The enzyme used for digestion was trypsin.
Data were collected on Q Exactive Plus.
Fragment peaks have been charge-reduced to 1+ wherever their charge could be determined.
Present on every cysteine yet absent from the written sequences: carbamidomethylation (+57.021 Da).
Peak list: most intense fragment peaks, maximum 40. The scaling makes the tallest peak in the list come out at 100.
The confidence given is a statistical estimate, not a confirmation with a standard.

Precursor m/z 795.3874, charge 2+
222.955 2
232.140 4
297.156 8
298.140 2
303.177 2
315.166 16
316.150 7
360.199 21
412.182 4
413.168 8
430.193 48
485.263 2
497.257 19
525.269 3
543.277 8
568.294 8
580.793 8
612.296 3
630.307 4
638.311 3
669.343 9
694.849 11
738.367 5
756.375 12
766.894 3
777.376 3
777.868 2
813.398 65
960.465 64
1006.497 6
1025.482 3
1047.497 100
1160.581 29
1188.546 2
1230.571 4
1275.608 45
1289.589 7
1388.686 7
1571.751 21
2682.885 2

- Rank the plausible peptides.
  {"NSLDLSFGSTAHGAGR": "high"}

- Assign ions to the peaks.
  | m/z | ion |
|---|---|
| 232.140 | y2 |
| 303.177 | y3 |
| 360.199 | y4 |
| 497.257 | y5 |
| 568.294 | y6 |
| 669.343 | y7 |
| 756.375 | y8 |
| 813.398 | y9 |
| 960.465 | y10 |
| 1047.497 | y11 |
| 1160.581 | y12 |
| 580.793 | y12 2+ |
| 1275.608 | y13 |
| 638.311 | y13 2+ |
| 1388.686 | y14 |
| 694.849 | y14 2+ |
| 738.367 | y15 2+ |
| 315.166 | b3 |
| 430.193 | b4 |
| 543.277 | b5 |
| 630.307 | b6 |
| 777.376 | b7 |
| 1230.571 | b12 |
| 297.156 | b3-H2O |
| 298.140 | b3-NH3 |
| 412.182 | b4-H2O |
| 413.168 | b4-NH3 |
| 525.269 | b5-H2O |
| 612.296 | b6-H2O |
| 316.150 | internal SLD |

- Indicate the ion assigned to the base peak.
  The ion y11 accounts for m/z 1047.497: the last 11 residues (SFGSTAHGAGR), charge 1+.